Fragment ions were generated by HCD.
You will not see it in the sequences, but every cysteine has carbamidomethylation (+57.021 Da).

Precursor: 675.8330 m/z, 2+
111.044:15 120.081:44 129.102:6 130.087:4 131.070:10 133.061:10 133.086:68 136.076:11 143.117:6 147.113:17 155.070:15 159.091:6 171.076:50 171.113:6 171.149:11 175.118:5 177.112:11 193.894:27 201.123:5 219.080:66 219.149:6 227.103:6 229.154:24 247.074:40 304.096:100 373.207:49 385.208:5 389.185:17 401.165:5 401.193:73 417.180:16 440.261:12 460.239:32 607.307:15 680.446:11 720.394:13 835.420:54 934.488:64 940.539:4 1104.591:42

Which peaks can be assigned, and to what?
- y(1) +K, 147.113
- y(3) +PE, 373.207
- y(4) +S, 460.239
- y(5) +F, 607.307
- y(6) +L, 720.394
- y(7) +D, 835.420
- y(8) +V, 934.488
- y(10) +GL, 1104.591
- b(2) +DM, 247.074
- b(3) +G, 304.096
- b(4) +L, 417.180
- y(1)-H2O, 129.102
- y(1)-NH3, 130.087
- a(2), 219.080
- a(4), 389.185
- int(GL-CO), 143.117
- int(GL), 171.113
- int(PE), 227.103
- int(GLVD), 385.208
- immonium F, 120.081

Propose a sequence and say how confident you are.
DMGLVDLFSPEK
Chance of being right: 99%
Other candidates: nothing close

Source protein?
Antithrombin-III (SERPINC1, P01008), residues 369 to 380.

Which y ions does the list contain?
y1, y3, y4, y5, y6, y7, y8 and y10.

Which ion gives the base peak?
The ion b(3) gives the peak at m/z 304.096; it corresponds to the first 3 residues (DMG), charge 1+.

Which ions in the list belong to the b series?
b2, b3 and b4.